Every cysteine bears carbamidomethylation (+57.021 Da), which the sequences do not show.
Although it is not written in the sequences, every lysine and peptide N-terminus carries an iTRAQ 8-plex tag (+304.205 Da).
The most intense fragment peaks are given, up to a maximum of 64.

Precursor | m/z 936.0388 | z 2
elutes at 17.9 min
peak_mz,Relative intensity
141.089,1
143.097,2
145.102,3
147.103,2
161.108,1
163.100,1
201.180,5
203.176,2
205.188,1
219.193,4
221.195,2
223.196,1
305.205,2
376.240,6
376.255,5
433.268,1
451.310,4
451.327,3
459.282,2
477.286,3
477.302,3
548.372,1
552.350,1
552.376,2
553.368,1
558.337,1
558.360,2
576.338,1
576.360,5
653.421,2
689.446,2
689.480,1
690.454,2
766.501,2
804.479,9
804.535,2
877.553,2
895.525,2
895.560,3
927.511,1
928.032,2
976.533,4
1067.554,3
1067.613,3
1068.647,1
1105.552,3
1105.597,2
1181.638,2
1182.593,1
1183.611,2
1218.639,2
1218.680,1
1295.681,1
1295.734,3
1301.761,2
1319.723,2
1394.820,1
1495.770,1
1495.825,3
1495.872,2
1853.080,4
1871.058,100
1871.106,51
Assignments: 1871.058 [precursor], 804.479 [b5], 376.255 [b1], 576.360 [b3], 976.533 [b7], 451.310 [y1], 1105.552 [b8], 477.302 [b2], 1495.825 [y11], 1319.723 [b10], 558.360 [b3-H2O], 1218.639 [b9], 766.501 [y4], 653.421 [y3], 895.525 [y5], 689.446 [b4], 552.376 [y2], 459.282 [b2-H2O], 927.511 [precursor-NH3 2+], 1295.681 [y9], 548.372 [a3], 1182.593 [y8]
Possible identities: {"ATVIDGDELTTK": 0.99}
Calculated mass: 1870.0509 Da; Precursor mass error: +6.5 ppm; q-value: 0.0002; From protein: Bet v I/Major latex protein domain-containing protein (Ahy_B04g070188, A0A444ZFF7)

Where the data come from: The specimen is from Arachis hypogaea. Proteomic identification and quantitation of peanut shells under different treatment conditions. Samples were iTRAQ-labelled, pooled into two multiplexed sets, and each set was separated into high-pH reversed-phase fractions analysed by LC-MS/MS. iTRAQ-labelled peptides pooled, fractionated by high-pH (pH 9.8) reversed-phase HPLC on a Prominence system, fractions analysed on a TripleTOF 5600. Sample conditions: run type: fraction series; material: shell; extract: high-pH reversed-phase peptide fraction; itraq channels: mixed treatment conditions. Digest: trypsin. The instrument was TripleTOF 5600.